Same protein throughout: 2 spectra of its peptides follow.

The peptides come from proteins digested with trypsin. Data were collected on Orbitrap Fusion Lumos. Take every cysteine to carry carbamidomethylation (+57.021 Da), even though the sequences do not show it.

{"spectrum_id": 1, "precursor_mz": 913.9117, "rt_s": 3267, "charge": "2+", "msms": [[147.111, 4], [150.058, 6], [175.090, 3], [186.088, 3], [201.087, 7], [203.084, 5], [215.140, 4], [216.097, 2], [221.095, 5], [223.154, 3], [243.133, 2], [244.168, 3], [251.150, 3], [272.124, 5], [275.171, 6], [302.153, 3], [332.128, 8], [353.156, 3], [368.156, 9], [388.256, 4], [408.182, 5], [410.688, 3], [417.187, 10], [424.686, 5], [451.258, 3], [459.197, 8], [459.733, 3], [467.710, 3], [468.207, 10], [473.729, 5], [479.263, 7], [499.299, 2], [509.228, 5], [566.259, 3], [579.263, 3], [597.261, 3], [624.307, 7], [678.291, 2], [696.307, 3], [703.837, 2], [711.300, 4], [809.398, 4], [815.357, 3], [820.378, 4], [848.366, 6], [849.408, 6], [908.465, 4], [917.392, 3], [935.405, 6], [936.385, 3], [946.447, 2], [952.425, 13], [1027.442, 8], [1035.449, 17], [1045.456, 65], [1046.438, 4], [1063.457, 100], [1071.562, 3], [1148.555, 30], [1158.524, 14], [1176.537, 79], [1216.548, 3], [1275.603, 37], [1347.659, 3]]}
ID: TEHTQNHSQIVMAEAM
Reliability: secure, 99%
Also possible: none in contention
Assigned peaks: 1063.457 (b9); 1176.537 (b10); 1045.456 (b9-H2O); 1275.603 (b11); 1158.524 (b10-H2O); 468.207 (b8++); 368.156 (b3); 332.128 (y3-H2O); 459.197 (b8-H2O++); 201.087 (internal-AE); 848.366 (b7); 935.405 (b8); 150.058 (y1); 203.084 (y2-H2O); 272.124 (internal-AEA); 221.095 (y2); 711.300 (b6); 1046.438 (b9-NH3); 353.156 (internal-HSQ); 302.153 (internal-VMA); 917.392 (b8-H2O); 597.261 (b5); 216.097 (internal-SQ); 703.837 (b12++)

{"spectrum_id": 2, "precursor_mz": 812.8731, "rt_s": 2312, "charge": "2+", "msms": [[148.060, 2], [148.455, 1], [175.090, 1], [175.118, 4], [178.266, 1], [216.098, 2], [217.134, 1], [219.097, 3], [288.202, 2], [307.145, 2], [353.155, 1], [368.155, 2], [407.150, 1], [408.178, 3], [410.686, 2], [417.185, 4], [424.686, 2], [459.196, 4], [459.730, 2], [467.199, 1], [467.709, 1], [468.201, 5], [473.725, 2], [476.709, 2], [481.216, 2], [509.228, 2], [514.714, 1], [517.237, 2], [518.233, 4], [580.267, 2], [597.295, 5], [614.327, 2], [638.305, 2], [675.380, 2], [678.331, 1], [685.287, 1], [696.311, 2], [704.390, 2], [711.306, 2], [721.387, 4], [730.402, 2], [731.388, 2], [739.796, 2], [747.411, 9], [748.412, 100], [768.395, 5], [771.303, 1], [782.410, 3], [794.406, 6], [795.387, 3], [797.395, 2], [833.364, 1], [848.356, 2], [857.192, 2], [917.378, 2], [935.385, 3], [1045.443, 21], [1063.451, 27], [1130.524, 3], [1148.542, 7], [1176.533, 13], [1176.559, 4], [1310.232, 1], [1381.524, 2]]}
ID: TEHTQNHSQIVMAE
Reliability: secure, 99%
Also possible: none in contention
Assigned peaks: 1063.451 (b9); 1045.443 (b9-H2O); 1176.533 (b10); 1148.542 (a10); 468.201 (b8++); 459.196 (b8-H2O++); 935.385 (b8); 219.097 (y2); 424.686 (b7++); 368.155 (b3); 848.356 (b7); 711.306 (b6); 580.267 (b10-NH3++); 148.060 (y1); 638.305 (b11++); 917.378 (b8-H2O); 481.216 (internal-HTQN); 353.155 (internal-HSQ); 467.199 (internal-QNHS)

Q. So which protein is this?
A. Cytosol aminopeptidase (g.23098, A0A1B6G7K8, Cuerna arida).

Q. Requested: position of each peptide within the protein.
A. TEHTQNHSQIVMAE (346-359), TEHTQNHSQIVMAEAM (346-361).

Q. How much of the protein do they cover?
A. 3%, that is 16 of 524 residues.